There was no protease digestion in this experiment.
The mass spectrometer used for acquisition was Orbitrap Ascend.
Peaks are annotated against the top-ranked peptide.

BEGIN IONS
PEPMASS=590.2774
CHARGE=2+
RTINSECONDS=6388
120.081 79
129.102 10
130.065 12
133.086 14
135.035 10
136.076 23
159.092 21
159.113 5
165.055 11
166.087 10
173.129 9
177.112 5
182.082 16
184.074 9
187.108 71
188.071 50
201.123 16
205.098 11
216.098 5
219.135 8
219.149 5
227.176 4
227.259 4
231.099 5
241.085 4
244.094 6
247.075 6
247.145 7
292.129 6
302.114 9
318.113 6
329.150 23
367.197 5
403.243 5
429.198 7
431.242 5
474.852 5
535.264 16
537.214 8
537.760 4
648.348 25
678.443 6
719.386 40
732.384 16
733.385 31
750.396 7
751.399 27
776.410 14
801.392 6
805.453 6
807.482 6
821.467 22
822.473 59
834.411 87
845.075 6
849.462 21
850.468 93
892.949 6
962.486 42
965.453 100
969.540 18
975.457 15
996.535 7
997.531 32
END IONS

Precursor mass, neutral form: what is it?
In daltons, 1178.540, from (m/z − 1.00728) × 2.

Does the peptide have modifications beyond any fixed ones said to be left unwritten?
No modification to report.

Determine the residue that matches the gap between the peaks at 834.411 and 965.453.
Gap: 131.042 | Match: methionine (M) | Residue mass: 131.040

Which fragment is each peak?
159.092 (immonium W); 187.108 (a2); 205.098 (y1); 292.129 (y2); 318.113 (internal MDA); 535.264 (y4); 648.348 (y5); 719.386 (y6); 801.392 (b7); 834.411 (y7); 965.453 (y8); 975.457 (b9)

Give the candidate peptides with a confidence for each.
DVMDALRSSW (prob. 99%)